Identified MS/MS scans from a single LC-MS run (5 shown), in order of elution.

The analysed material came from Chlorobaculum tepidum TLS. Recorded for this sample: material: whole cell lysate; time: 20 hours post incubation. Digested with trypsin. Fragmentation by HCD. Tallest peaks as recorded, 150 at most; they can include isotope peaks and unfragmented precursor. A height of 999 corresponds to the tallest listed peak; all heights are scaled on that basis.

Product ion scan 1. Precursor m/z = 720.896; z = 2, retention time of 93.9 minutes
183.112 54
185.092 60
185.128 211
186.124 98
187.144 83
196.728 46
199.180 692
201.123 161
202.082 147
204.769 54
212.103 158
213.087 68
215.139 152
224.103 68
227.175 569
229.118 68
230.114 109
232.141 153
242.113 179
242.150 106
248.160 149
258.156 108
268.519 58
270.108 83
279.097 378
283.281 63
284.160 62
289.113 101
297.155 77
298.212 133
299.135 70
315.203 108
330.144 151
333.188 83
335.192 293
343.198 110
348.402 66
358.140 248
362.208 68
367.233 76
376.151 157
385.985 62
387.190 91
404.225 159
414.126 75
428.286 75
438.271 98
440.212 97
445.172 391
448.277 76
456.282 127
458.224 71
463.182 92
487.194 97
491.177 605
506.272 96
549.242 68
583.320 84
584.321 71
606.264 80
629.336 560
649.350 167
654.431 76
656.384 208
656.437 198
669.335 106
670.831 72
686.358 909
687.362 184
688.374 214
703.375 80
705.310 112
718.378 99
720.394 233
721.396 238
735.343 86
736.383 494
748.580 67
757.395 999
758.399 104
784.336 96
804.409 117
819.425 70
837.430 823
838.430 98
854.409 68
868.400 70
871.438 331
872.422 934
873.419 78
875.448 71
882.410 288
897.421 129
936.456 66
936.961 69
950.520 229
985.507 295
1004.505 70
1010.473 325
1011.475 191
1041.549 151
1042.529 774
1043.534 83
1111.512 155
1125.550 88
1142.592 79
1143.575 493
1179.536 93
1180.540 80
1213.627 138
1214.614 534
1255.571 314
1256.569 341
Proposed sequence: LLATGLN(+0.98)AGPGAATGR
P(correct): 98%
Calculated monoisotopic mass: 1439.7732 Da
Backbone bonds with an ion: 11 of 15
Residues the ladder does not order: P10-A12, G15-R16
Peak annotations: 199.180 a2; 212.103 internal GPG; 227.175 b2; 230.114 internal ATG; 232.141 y2; 297.155 internal PGAA; 298.212 b3; 333.188 y3; 343.198 internal LATG; 387.190 internal TGLN(+0.98); 404.225 y4; 428.286 a5; 438.271 b5-18; 456.282 b5; 629.336 y7; 669.335 y8-17; 686.358 y8; 687.362 y8 M+1; 757.395 y9; 758.399 y9 M+1; 854.409 y10-18; 872.422 y10; 873.419 y10 M+1; 985.507 y11; 1042.529 y12; 1043.534 y12 M+1; 1143.575 y13; 1214.614 y14

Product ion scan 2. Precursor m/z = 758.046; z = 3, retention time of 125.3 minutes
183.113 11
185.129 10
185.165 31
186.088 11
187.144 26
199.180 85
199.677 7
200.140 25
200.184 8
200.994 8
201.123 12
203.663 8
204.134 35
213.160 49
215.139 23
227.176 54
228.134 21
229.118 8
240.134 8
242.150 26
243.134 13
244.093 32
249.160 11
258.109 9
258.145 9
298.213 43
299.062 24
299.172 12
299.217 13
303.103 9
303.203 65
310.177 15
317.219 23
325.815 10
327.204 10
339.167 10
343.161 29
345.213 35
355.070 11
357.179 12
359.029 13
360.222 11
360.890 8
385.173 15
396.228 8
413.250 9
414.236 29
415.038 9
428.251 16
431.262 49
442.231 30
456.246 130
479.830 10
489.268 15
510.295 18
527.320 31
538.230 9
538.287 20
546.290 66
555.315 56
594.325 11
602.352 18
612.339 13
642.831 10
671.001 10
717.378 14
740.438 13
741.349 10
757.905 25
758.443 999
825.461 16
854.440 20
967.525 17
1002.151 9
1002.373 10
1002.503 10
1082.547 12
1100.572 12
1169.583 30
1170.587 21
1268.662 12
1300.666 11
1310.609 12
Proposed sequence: IIAVAADDM(+15.99)SVSDIHDIGDLGK with an M+1 precursor
P(correct): 99%
Calculated monoisotopic mass: 2270.1100 Da
Backbone bonds with an ion: 12 of 21
Residues the ladder does not order: V4-S10, G18-D19, G21-K22
Peak annotations: 199.180 a2; 200.184 a2 M+1; 204.134 y2; 227.176 b2; 242.150 internal AVA; 258.109 internal AAD; 298.213 b3; 299.217 b3 M+1; 317.219 y3; 343.161 internal GDLG; 357.179 internal VAAD; 414.236 y4-18; 489.268 y5; 602.352 y6; 717.378 y7; 854.440 y8; 967.525 y9; 1082.547 y10; 1169.583 y11; 1170.587 y11 M+1; 1268.662 y12

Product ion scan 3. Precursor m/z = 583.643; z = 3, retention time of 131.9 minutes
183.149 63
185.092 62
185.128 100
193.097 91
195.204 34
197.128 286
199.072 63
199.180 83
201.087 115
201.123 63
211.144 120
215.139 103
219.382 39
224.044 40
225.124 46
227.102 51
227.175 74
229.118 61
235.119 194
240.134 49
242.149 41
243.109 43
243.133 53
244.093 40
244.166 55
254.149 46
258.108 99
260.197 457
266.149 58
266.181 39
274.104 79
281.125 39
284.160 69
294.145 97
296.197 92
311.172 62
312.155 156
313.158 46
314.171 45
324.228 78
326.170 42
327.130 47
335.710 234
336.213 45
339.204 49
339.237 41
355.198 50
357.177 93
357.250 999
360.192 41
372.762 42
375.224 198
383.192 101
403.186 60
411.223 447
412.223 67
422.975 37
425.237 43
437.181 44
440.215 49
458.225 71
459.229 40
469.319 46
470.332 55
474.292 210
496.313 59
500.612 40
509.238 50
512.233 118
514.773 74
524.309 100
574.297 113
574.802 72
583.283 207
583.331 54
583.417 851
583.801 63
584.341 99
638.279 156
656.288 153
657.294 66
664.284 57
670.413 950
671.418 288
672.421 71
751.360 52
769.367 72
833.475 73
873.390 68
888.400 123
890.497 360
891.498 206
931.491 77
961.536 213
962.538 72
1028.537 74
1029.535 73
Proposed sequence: ESIAEGSLAGYPVVDLK with an M+1 precursor
P(correct): 90%
Calculated monoisotopic mass: 1746.9040 Da
Backbone bonds with an ion: 7 of 16
Residues the ladder does not order: E1-L8, P12-V13, L16-K17
Peak annotations: 199.072 b2-18; 242.149 internal LAG; 258.108 internal AEG; 260.197 y2; 274.104 internal EGS; 296.197 internal PVV; 312.155 b3-18; 313.158 b3-18 M+1; 314.171 internal IAE; 335.710 y6^2; 336.213 y6^2 M+1; 360.192 internal YPV; 375.224 y3; 383.192 b4-18; 411.223 internal PVVD; 412.223 internal PVVD M+1; 474.292 y4; 512.233 b5-18; 524.309 internal PVVDL; 656.288 b7-18; 657.294 b7-18 M+1; 670.413 y6; 671.418 y6 M+1; 672.421 y6 M+2; 769.367 b8-18; 833.475 y7; 890.497 y8; 891.498 y8 M+1; 961.536 y9; 962.538 y9 M+1

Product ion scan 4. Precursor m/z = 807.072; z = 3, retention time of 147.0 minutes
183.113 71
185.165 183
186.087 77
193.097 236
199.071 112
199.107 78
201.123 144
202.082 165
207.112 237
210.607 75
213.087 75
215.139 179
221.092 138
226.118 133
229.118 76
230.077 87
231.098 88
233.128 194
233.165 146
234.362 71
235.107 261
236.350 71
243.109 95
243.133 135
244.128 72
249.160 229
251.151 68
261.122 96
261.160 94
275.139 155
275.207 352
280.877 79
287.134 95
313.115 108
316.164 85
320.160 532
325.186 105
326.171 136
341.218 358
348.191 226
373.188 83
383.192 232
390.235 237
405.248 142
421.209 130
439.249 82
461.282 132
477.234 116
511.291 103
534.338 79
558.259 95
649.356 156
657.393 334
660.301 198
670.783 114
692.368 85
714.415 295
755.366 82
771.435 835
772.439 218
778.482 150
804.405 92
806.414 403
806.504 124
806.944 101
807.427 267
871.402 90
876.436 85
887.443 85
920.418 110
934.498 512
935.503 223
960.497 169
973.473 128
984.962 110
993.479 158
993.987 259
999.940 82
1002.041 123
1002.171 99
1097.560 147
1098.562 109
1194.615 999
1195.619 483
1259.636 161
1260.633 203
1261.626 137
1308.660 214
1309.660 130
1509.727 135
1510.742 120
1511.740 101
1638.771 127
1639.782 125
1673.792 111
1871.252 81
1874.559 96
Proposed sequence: VGYLSFLESNNPYYGGPGIDKK with an M+1 precursor
P(correct): 99%
Calculated monoisotopic mass: 2417.1903 Da
Backbone bonds with an ion: 14 of 21
Residues the ladder does not order: V1-Y3, S5-F6, S9-N10, P17-I19
Peak annotations: 275.207 y2; 320.160 b3; 325.186 internal GPGI; 348.191 internal LSF; 383.192 internal PGID; 390.235 y3; 421.209 internal GYLS; 477.234 internal SFLE; 511.291 internal PGIDK; 657.393 y6; 714.415 y7; 755.366 y14^2; 771.435 y8; 772.439 y8 M+1; 876.436 y16^2; 934.498 y9; 935.503 y9 M+1; 984.962 y18-17^2; 993.479 y18^2; 993.987 y18^2 M+1; 1097.560 y10; 1098.562 y10 M+1; 1194.615 y11; 1195.619 y11 M+1; 1308.660 y12; 1309.660 y12 M+1; 1509.727 y14; 1510.742 y14 M+1; 1511.740 y14 M+2; 1638.771 y15; 1639.782 y15 M+1

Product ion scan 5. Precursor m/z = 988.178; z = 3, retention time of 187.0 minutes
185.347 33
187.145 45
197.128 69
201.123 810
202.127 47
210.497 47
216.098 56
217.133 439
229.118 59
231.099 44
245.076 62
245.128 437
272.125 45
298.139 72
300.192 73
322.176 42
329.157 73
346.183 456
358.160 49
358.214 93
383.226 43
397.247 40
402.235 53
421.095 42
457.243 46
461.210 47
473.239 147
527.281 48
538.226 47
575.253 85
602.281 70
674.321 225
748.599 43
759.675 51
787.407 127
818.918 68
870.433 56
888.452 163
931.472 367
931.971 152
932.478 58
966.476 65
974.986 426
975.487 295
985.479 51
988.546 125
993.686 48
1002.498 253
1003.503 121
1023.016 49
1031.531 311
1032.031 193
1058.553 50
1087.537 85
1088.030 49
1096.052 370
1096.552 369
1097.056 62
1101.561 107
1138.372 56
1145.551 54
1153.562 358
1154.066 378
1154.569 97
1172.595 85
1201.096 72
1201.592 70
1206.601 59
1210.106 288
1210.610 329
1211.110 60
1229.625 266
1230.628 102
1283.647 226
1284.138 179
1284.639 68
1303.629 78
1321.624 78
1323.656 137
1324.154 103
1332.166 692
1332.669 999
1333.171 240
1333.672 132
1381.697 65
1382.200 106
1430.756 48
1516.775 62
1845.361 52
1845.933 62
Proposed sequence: TVVPFLDELSPEALSIGAVNTIVNDNGR and a sodium ion in place of a proton (+21.982 Da), position not fixed by the fragments
P(correct): 90%
Peak annotations: 197.128 internal VP; 201.123 b2; 202.127 b2 M+1; 216.098 internal NT; 217.133 internal PF-28; 229.118 internal LD; 245.076 internal DE; 245.128 internal PF; 300.192 b3; 329.157 y3-17; 346.183 y3; 358.160 internal LDE; 358.214 internal PFL; 397.247 b4; 461.210 y4; 473.239 internal PFLD; 575.253 y5; 602.281 internal PFLDE; 674.321 y6; 787.407 y7; 888.452 y8; 931.472 y18^2; 931.971 y18^2 M+1; 932.478 y18^2 M+2; 966.476 y19-17^2; 974.986 y19^2; 975.487 y19^2 M+1; 1002.498 y9; 1003.503 y9 M+1; 1023.016 y20-17^2; 1031.531 y20^2; 1032.031 y20^2 M+1; 1087.537 y21-17^2; 1088.030 y21-17^2 M+1; 1096.052 y21^2; 1096.552 y21^2 M+1; 1097.056 y21^2 M+2; 1101.561 y10; 1153.562 y22^2; 1154.066 y22^2 M+1; 1154.569 y22^2 M+2; 1172.595 y11; 1201.096 y23-18^2; 1201.592 y23-18^2 M+1; 1210.106 y23^2; 1210.610 y23^2 M+1; 1211.110 y23^2 M+2; 1229.625 y12; 1230.628 y12 M+1; 1283.647 y24^2; 1284.138 y24^2 M+1; 1284.639 y24^2 M+2; 1323.656 y25-17^2; 1324.154 y25-17^2 M+1; 1332.166 y25^2; 1332.669 y25^2 M+1; 1333.171 y25^2 M+2; 1333.672 y25^2 M+3; 1381.697 y26^2; 1382.200 y26^2 M+1